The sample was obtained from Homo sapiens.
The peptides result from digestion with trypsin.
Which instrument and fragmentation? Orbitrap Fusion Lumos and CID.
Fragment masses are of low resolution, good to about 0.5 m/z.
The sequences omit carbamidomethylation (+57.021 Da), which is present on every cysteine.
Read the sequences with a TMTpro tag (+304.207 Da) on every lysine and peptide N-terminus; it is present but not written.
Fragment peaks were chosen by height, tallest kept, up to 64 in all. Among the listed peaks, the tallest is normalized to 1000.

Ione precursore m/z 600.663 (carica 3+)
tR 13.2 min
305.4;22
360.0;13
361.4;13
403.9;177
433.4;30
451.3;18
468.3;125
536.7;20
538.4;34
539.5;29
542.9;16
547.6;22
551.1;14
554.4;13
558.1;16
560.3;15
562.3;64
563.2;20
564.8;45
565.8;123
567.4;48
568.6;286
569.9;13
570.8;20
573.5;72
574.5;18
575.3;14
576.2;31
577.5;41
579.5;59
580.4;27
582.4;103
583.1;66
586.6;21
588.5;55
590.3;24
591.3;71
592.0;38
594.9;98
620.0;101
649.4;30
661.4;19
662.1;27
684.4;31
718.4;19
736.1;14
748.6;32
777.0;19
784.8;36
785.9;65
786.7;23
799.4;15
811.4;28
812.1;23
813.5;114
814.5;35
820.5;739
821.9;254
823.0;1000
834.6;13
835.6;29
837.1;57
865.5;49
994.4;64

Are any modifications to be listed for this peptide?
No, none.

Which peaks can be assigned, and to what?
403.9 -> y4++, 468.3 -> y5++ +E, 620.0 -> y8++ +SSE, 684.4 -> y9++ +E, 562.3 -> b2 +QE, 649.4 -> b3 +S, 865.5 -> b5 +SE, 994.4 -> b6 +E, 813.5 -> b9++ +AQK, 590.3 -> y2-NH3, 594.9 -> precursor-H2O+++, 563.2 -> b2 isotope

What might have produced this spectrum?
QESSEEAQKR (0.99)

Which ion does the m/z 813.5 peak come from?
The peak at m/z 813.5 comes from b9++, that is, the first 9 residues (QESSEEAQK), charge 2+.